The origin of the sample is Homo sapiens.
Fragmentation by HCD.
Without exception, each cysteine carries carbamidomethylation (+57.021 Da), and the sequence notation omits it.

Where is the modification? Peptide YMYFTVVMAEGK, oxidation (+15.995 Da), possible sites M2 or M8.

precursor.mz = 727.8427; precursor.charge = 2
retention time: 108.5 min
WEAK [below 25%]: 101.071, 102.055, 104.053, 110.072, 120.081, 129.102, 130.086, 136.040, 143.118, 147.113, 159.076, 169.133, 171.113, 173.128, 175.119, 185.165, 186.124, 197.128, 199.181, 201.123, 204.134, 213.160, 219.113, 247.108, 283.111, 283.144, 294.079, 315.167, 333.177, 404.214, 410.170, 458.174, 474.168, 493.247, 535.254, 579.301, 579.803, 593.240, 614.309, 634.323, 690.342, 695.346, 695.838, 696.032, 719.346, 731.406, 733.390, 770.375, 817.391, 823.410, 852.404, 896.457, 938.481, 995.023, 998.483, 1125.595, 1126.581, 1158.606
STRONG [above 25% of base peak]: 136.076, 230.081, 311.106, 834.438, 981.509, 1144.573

site: M2 | peptide: YM[Oxidation]YFTVVMAEGK. The site that agrees with b2 at 311.106, y9 at 981.509 and y10 at 1144.573 is M2 and not M8.

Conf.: confident
Peak labels:
147.113: y1
204.134: y2
333.177: y3
404.214: y4
535.254: y5
634.323: y6
733.390: y7
834.438: y8
981.509: y9
1144.573: y10
311.106: b2
474.168: b3
129.102: y1-H2O
130.086: y1-NH3
186.124: y2-H2O
315.167: y3-H2O
247.108: b2-CH4SO
410.170: b3-CH4SO
283.111: a2
695.838: p-CH4SO^2
173.128: TV-CO internal
201.123: TV internal
458.174: M[Oxidation]YF internal
102.055: imm E
104.053: imm M
120.081: imm F
136.076: imm Y